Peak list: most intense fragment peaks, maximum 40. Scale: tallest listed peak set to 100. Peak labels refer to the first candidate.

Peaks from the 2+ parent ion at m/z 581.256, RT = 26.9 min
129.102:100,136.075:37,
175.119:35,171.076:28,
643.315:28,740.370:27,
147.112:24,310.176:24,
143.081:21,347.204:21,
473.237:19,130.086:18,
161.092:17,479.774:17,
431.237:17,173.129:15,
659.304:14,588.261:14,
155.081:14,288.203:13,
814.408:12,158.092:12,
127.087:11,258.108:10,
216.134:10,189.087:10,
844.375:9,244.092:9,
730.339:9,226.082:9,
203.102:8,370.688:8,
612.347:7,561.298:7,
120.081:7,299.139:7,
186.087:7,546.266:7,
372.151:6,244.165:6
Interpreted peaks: y1-H2O (129.102) | y1-NH3 (130.086) | imm(Y) (136.075) | y1 (147.112) | a2 (161.092) | b2-H2O (171.076) | b2 (189.087) | int AAD (258.108) | y2 (310.176) | int NAAD (372.151) | y3 (473.237) | y4 (588.261) | y5 (659.304) | y6 (730.339) | y7 (844.375)
Possible sequences: {"STENAADYYK": "secure"}
Bonds covered: 8 of 9
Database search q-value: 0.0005
Residues the ladder does not order: S1-T2

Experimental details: Sample conditions: material: conidial surface peptides (trypsin shaving); medium: potato dextrose agar. The protein sample was treated with trypsin for digestion. MS used: Q Exactive HF.